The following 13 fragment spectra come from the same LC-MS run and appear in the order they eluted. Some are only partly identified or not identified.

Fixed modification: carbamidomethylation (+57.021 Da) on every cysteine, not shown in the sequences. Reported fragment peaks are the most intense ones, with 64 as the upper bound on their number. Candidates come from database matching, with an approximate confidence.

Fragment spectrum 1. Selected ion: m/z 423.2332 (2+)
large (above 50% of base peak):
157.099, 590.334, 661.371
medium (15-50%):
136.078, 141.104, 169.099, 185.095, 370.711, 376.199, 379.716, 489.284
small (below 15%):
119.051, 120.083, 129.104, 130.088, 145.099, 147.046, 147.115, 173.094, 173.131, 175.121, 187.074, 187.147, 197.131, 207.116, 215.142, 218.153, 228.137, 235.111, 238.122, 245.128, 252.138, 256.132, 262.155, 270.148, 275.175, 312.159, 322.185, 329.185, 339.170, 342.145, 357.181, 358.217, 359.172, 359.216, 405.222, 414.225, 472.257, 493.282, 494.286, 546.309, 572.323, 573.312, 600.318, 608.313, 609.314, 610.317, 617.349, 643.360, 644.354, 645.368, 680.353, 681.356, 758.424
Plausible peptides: {"QDLGVASR": "40%"}
Assigned peaks:
- y1, 175.121
- y2-NH3, 245.128
- y2, 262.155
- a3, 329.185
- b3-H2O, 339.170
- b3, 357.181
- p-H2O^2, 414.225
- y5-NH3, 472.257
- y5, 489.284

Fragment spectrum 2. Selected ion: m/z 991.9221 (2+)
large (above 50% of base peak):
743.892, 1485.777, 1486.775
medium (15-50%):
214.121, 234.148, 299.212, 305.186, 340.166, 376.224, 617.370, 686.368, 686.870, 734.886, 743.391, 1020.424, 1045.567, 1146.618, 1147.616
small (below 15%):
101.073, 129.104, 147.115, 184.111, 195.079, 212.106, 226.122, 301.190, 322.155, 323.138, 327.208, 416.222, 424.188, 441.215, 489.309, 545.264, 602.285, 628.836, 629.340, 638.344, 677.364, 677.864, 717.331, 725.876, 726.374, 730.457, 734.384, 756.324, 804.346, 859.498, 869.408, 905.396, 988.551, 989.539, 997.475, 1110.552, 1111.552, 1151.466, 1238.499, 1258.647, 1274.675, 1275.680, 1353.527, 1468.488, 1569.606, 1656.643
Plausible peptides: {"VGGLSTDDSMDTSDADDGPK": "90%"}
Explained intensity: 17% | Bond coverage: 13 of 19 | Protein match: PTS transporter subunit EIIC (RAK27_12905, A0AAW9K488) | Position in protein: 80-99 | Taxon: Carnobacterium maltaromaticum | Residues the ladder does not order: V1-G3, T6-D7, S13-D14, A15-D16, G18-P19
Assigned peaks:
- a2, 129.104
- y1, 147.115
- b3, 214.121
- a4, 299.212
- y3, 301.190
- b4, 327.208
- y4, 416.222
- y6, 602.285
- y8, 804.346
- y9, 905.396
- y10, 1020.424
- y11, 1151.466
- y12, 1238.499
- y13, 1353.527
- y15, 1569.606
- y16, 1656.643

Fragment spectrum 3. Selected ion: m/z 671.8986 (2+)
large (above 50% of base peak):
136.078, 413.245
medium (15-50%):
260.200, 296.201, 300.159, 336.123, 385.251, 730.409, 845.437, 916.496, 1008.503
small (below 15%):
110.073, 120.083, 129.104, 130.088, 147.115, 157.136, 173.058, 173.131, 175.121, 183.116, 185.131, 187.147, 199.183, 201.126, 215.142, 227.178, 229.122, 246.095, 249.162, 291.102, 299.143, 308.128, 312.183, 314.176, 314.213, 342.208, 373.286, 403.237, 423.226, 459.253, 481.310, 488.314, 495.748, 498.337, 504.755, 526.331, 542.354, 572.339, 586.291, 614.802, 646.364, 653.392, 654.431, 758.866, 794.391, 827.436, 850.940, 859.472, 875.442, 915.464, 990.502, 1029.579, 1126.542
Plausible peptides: {"VTIIGGGVSGVNAAK": "90%"}
Explained intensity: 12% | Bond coverage: 7 of 14 | Protein match: Alanine dehydrogenase (ald, A0AAW9JKQ8) | Position in protein: 170-184 | Taxon: Carnobacterium maltaromaticum | Residues the ladder does not order: V1-T2, G6-V8, S9-V11, N12-A14
Assigned peaks:
- y1-H2O, 129.104
- y1-NH3, 130.088
- y1, 147.115
- a2, 173.131
- b2-H2O, 183.116
- b2, 201.126
- b3-H2O, 296.201
- b3, 314.213
- y4, 403.237
- y7, 646.364
- y10, 859.472
- y11, 916.496
- y12, 1029.579
Likely interfering peptide: DGYYDGTIFHR, 2+, precursor 672.31. Ions: b2 173.058, y1 175.121, y2 312.183, b3 336.123, y3 459.253, y4 572.339, y6 730.409, y7 845.437, y8 1008.503

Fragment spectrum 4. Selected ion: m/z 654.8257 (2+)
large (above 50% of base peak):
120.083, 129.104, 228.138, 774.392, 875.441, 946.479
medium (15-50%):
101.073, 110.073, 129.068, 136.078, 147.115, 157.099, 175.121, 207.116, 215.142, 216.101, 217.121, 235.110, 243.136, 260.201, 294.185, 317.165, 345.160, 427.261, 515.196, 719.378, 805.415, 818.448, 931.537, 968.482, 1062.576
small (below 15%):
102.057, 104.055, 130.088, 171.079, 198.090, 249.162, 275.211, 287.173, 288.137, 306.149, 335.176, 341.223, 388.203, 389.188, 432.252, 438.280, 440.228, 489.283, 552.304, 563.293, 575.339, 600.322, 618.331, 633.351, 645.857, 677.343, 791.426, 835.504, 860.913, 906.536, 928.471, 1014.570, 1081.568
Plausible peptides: {"GASFATPNMGDIK": "99%"}
Explained intensity: 43% | Bond coverage: 10 of 12 | Residues the ladder does not order: G1-A2, G10-D11
Assigned peaks:
- a2, 101.073
- M immonium, 104.055
- F immonium, 120.083
- b2, 129.068
- y1-H2O, 129.104
- y1-NH3, 130.088
- y1, 147.115
- b3-H2O, 198.090
- b3, 216.101
- y2, 260.201
- int(ASF-H2O), 288.137
- int(ASF), 306.149
- b4-H2O, 345.160
- y4, 432.252
- int(PNMGD), 515.196
- y5, 563.293
- y6, 677.343
- y7, 774.392
- y8, 875.441
- y9-H2O, 928.471
- y9, 946.479
Likely interfering peptide: LENYDEHMLVTENSLR, 3+, precursor 654.99. Ions: y1 175.121, b2 243.136, y4 489.283, y5 618.331, y6 719.378, y7 818.448, y8 931.537, y9 1062.576

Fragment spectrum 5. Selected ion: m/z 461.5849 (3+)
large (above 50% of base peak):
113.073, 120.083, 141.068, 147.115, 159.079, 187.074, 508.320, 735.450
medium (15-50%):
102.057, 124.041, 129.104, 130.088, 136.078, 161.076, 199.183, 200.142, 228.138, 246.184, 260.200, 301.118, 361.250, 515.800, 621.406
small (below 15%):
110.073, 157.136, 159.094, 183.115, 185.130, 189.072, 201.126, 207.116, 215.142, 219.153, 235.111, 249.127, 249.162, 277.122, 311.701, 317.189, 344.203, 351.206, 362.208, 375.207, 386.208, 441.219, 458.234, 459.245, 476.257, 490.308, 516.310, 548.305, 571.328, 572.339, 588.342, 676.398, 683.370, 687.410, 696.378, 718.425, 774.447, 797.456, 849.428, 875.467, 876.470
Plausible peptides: {"IIESAWNWHVK": "90%"}
Explained intensity: 16% | Bond coverage: 3 of 10 | Protein match: UDP-glucose 4-epimerase (galE, A0AAW9JYU7) | Position in protein: 312-322 | Taxon: Carnobacterium maltaromaticum | Residues the ladder does not order: I1-W6, N7-H9
Assigned peaks:
- H immonium, 110.073
- y1-NH3, 130.088
- y1, 147.115
- W immonium, 159.094
- a2, 199.183
- y2, 246.184
- y5, 683.370

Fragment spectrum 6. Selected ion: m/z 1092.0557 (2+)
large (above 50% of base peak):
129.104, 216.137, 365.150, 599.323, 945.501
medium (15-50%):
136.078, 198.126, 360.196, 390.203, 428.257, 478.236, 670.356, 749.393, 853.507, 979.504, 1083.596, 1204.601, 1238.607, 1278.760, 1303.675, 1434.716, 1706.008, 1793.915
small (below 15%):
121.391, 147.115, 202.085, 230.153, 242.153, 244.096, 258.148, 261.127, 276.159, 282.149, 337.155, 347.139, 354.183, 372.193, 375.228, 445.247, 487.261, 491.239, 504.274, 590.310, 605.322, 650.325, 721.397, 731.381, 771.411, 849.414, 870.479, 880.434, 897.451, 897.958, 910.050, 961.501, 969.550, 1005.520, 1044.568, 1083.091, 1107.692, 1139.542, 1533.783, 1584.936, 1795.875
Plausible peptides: {"SSSKPYVMVCVPSGVTEVEK": "99%"}
Explained intensity: 49% | Bond coverage: 14 of 19 | Protein match: Cell shape-determining protein MreB (mreB, A0AAW9JX55) | Position in protein: 94-113 | Taxon: Carnobacterium maltaromaticum | Residues the ladder does not order: P12-V15
Assigned peaks:
- y1-H2O, 129.104
- Y immonium, 136.078
- y1, 147.115
- b3-H2O, 244.096
- y2-H2O, 258.148
- y2, 276.159
- int(PYV), 360.196
- b4-H2O, 372.193
- y3, 375.228
- b4, 390.203
- b5, 487.261
- int(PYVM), 491.239
- y4, 504.274
- int(PYVMV), 590.310
- y5, 605.322
- b6, 650.325
- a7, 721.397
- b7-H2O, 731.381
- b7, 749.393
- b8, 880.434
- y16^2, 897.451
- y16^2+i, 897.958
- y9, 945.501
- y17^2, 961.501
- b9, 979.504
- y10, 1044.568
- b10, 1139.542
- y11, 1204.601
- b11, 1238.607
- y12, 1303.675
- y13, 1434.716
- y14, 1533.783
- y16, 1793.915
Likely interfering peptide: NSYIPTTKPIVVVTAPGPGSGK, 2+, precursor 1092.12. Ions: b2 202.085, b3 365.150, y5 445.247, b4 478.236, y7 599.323, y8 670.356, y9 771.411, y10 870.479, y11 969.550, y14 1278.760, y18 1706.008

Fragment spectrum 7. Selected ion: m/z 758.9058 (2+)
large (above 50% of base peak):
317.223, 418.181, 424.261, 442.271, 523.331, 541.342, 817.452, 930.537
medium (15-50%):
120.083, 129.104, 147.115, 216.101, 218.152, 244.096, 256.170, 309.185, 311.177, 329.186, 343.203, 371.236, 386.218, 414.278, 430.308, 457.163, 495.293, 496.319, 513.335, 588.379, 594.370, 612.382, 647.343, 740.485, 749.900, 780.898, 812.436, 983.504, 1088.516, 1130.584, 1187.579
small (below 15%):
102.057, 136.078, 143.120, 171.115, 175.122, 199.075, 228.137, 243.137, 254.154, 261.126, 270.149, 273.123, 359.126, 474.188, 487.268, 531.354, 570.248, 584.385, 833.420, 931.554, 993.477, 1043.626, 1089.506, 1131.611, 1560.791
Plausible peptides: {"QSEEILGLSANEVK": "90%"}
Explained intensity: 20% | Bond coverage: 6 of 13 | Protein match: Cation-translocating P-type ATPase (RAK27_03330, A0AAW9JVL0) | Position in protein: 3-16 | Taxon: Carnobacterium maltaromaticum | Residues the ladder does not order: Q1-S2, G7-L8, S9-V13
Assigned peaks:
- E immonium, 102.057
- y1-H2O, 129.104
- y1, 147.115
- b2-NH3, 199.075
- b2, 216.101
- b4-NH3, 457.163
- b4, 474.188
- b5-NH3, 570.248
- y6, 647.343
- p-H2O^2, 749.900
- y8, 817.452
- y9, 930.537
- y10, 1043.626
Likely interfering peptide: VGVMFGNPEVTPGGR, 2+, precursor 758.89. Ions: y1 175.122, b3 256.170, y4 386.218, y5 487.268, y8 812.436, y10 983.504

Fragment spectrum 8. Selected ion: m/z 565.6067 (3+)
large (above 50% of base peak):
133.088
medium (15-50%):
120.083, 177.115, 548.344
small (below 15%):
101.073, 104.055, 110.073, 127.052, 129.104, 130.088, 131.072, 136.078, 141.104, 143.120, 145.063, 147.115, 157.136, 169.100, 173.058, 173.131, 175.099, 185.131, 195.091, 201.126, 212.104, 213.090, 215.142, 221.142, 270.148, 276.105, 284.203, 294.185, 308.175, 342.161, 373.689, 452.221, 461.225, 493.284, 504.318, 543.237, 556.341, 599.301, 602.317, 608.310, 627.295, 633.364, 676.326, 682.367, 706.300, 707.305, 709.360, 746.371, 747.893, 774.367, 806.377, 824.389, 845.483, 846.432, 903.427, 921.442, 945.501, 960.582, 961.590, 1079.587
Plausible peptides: {"GDIGHFFPDTDAQFK": "99%"}
Explained intensity: 33% | Bond coverage: 9 of 14 | Protein match: 2-C-methyl-D-erythritol 2,4-cyclodiphosphate synthase (ispF, A0AAW9K1A6) | Position in protein: 55-69 | Taxon: Carnobacterium maltaromaticum | Residues the ladder does not order: G1-D2, I3-F6, A12-Q13
Assigned peaks:
- Q immonium, 101.073
- H immonium, 110.073
- F immonium, 120.083
- y1-H2O, 129.104
- y1-NH3, 130.088
- a2, 145.063
- y1, 147.115
- b2, 173.058
- y2, 294.185
- int(IGH), 308.175
- int(GHF), 342.161
- y8-H2O^2, 452.221
- y8^2, 461.225
- y4, 493.284
- a6, 599.301
- y5, 608.310
- b6, 627.295
- y6, 709.360
- a7, 746.371
- b7, 774.367
- y7-H2O, 806.377
- y7, 824.389
- y8-H2O, 903.427
- y8, 921.442

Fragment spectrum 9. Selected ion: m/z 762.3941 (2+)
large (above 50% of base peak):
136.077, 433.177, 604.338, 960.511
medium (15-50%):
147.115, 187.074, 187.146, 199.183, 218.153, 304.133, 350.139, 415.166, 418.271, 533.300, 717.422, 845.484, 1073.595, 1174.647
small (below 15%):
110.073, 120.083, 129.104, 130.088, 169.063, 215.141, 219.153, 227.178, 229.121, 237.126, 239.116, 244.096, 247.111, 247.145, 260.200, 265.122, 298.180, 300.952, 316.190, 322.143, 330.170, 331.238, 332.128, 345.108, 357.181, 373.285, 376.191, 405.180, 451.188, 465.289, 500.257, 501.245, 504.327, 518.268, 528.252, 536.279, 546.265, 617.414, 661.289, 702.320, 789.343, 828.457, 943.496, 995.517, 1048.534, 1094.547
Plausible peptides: {"EGYTLDQIADSIAK": "99%"}
Explained intensity: 72% | Bond coverage: 12 of 13 | Protein match: Endolytic murein transglycosylase (mltG, A0AAW9K061) | Position in protein: 151-164 | Taxon: Carnobacterium maltaromaticum | Residues the ladder does not order: E1-G2
Assigned peaks:
- y1-H2O, 129.104
- y1-NH3, 130.088
- Y immonium, 136.077
- y1, 147.115
- b2-H2O, 169.063
- b2, 187.074
- int(TL-CO), 187.146
- int(TL), 215.141
- y2, 218.153
- int(LD), 229.121
- int(YT-CO), 237.126
- int(DQ), 244.096
- int(YT-H2O), 247.111
- int(YT), 265.122
- a3, 322.143
- int(TLD), 330.170
- y3, 331.238
- b3-H2O, 332.128
- b3, 350.139
- int(LDQ), 357.181
- y4, 418.271
- b4-H2O, 433.177
- b4, 451.188
- y5, 533.300
- b5-H2O, 546.265
- y6, 604.338
- b6-H2O, 661.289
- y7, 717.422
- b7-H2O, 789.343
- y8-NH3, 828.457
- y8, 845.484
- y9, 960.511
- y10, 1073.595
- y11, 1174.647

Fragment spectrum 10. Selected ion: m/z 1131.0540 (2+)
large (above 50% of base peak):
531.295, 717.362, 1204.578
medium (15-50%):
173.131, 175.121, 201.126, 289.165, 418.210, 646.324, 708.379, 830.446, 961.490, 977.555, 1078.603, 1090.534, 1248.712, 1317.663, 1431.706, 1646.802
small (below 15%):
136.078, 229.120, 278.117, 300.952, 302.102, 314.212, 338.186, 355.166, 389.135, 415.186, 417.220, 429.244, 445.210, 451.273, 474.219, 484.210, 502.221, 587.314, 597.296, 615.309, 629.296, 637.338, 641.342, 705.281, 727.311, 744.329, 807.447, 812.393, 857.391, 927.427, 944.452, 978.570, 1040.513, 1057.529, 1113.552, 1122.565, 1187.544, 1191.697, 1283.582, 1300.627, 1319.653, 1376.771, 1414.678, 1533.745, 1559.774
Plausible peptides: {"SLIDGESQNLNEMIADLENR": "99%"}
Explained intensity: 70% | Bond coverage: 17 of 19 | Residues the ladder does not order: S1-L2, G5-E6
Assigned peaks:
- a2, 173.131
- y1, 175.121
- b2, 201.126
- int(ID), 229.120
- y2, 289.165
- int(DGE), 302.102
- b3, 314.212
- int(DGES), 389.135
- int(IDGE), 415.186
- y3, 418.210
- b4, 429.244
- y4, 531.295
- a6, 587.314
- b6-H2O, 597.296
- b6, 615.309
- y5-NH3, 629.296
- y5, 646.324
- y6, 717.362
- b8-H2O, 812.393
- y7, 830.446
- b9, 944.452
- y8, 961.490
- b10, 1057.529
- y9, 1090.534
- y10-NH3, 1187.544
- y10, 1204.578
- b12-NH3, 1283.582
- b12, 1300.627
- y11, 1317.663
- y12-NH3, 1414.678
- y12, 1431.706
- y13, 1559.774
- y14, 1646.802

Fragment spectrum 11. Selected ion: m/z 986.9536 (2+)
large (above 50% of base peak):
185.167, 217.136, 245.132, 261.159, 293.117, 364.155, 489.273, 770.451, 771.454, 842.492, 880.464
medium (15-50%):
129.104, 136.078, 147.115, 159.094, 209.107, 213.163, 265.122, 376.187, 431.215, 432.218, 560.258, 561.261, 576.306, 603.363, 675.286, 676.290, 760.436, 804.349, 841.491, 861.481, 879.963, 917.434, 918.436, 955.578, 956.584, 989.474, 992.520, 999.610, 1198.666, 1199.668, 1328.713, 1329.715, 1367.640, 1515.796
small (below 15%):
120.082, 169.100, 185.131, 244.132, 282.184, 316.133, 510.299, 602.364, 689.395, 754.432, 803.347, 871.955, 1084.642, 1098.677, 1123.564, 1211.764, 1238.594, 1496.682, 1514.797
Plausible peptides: {"YEALEEDMMTALSNDLK": "90%"}
Explained intensity: 23% | Bond coverage: 13 of 16 | Protein match: YkyA family protein (RAK27_01045, A0AAW9JNS2) | Position in protein: 58-74 | Taxon: Carnobacterium maltaromaticum | Residues the ladder does not order: Y1-E2, N14-L16
Assigned peaks:
- y1-H2O, 129.104
- Y immonium, 136.078
- y1, 147.115
- a2, 265.122
- b2, 293.117
- b3, 364.155
- y4, 489.273
- y5, 576.306
- y6, 689.395
- y7, 760.436
- y8, 861.481
- y9, 992.520
- y10, 1123.564
- y11, 1238.594
- y12, 1367.640
- y13, 1496.682

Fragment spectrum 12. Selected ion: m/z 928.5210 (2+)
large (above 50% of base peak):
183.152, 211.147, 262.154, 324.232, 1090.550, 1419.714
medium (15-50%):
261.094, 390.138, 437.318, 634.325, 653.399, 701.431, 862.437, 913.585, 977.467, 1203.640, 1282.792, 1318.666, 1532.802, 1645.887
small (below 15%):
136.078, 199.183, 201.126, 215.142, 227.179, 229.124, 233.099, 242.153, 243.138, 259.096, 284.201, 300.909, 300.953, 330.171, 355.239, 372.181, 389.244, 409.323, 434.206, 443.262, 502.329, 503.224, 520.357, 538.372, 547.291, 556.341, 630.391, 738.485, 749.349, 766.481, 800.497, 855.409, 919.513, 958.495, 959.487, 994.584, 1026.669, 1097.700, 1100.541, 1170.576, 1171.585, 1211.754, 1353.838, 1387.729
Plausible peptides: {"PILLTDILDLDSLGDSR": "99%"}
Explained intensity: 71% | Bond coverage: 13 of 16 | Protein match: PucR family transcriptional regulator (RAK27_17025, A0AAW9JYG8) | Position in protein: 2-18 | Taxon: Carnobacterium maltaromaticum | Residues the ladder does not order: P1-I2, G14-D15, S16-R17
Assigned peaks:
- a2, 183.152
- int(IL-CO), 199.183
- int(SL), 201.126
- b2, 211.147
- int(LT), 215.142
- int(IL), 227.179
- int(DI), 229.124
- y2, 262.154
- b3, 324.232
- int(LTD), 330.171
- a4, 409.323
- y4, 434.206
- b4, 437.318
- b5-H2O, 520.357
- b5, 538.372
- y5, 547.291
- y6, 634.325
- b6, 653.399
- a7, 738.485
- y7, 749.349
- b7, 766.481
- y8, 862.437
- p-H2O^2, 919.513
- y9, 977.467
- y10, 1090.550
- y11, 1203.640
- y12, 1318.666
- y13, 1419.714
- y14, 1532.802
- y15, 1645.887

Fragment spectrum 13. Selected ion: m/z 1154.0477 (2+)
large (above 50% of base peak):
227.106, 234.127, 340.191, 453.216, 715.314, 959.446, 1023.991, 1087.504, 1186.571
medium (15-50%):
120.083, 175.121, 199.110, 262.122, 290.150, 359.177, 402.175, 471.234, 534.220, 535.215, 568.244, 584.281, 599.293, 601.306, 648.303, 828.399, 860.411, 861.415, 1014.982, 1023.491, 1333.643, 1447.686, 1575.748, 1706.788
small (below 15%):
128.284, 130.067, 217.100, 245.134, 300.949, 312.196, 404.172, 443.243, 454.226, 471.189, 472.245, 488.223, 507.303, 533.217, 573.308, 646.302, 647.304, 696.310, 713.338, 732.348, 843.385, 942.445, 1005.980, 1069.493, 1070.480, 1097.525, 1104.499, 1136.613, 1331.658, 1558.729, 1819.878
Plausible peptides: {"NFPELMQNFVQMIFDYDR": "99%"}
Explained intensity: 86% | Bond coverage: 16 of 17 | Protein match: ATP synthase subunit delta (atpH, A0AAW9K4M0) | Position in protein: 70-87 | Taxon: Carnobacterium maltaromaticum | Residues the ladder does not order: N1-F2
Assigned peaks:
- F immonium, 120.083
- y1, 175.121
- int(PE-CO), 199.110
- int(PE), 227.106
- a2, 234.127
- int(FP), 245.134
- b2, 262.122
- y2, 290.150
- int(PEL), 340.191
- b3, 359.177
- y3, 453.216
- b4-NH3, 471.189
- int(PELM), 471.234
- b4, 488.223
- y4, 568.244
- a5, 573.308
- b5-NH3, 584.281
- int(PELMQ), 599.293
- b5, 601.306
- int(PELMQN), 713.338
- y5, 715.314
- b6, 732.348
- y6, 828.399
- b7-NH3, 843.385
- b7, 860.411
- b7+i, 861.415
- y7, 959.446
- y16-NH3^2, 1014.982
- y16^2, 1023.491
- y16^2+i, 1023.991
- y8-H2O, 1069.493
- y8-NH3, 1070.480
- y8, 1087.504
- b9-NH3, 1104.499
- y9, 1186.571
- y10, 1333.643
- y11, 1447.686
- y12-NH3, 1558.729
- y12, 1575.748
- y13, 1706.788
- y14, 1819.878

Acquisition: The protease here was trypsin. The spectra come from Q Exactive HF-X, and fragmentation was by HCD.